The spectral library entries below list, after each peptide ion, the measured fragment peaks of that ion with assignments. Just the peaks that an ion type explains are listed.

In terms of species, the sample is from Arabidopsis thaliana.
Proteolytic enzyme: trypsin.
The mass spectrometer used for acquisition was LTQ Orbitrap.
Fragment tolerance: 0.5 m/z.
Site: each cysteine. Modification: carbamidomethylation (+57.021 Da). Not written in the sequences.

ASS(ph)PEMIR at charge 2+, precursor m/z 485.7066
812.4   49 <y6>
714.5   23 <y6-H3PO4>
646.4   36 <y5 13C>
645.3   246 <y5>
476.7   148 <prec-H2O(2+)>
450.2   31 <y7(2+)>
419.3   46 <y3>
357.8   999 <y6-H3PO4(2+)>
326.1   58 <b3>
323.3   30 <y5(2+)>
288.2   38 <y2>
159.1   23 <b2>
ID confidence: 99%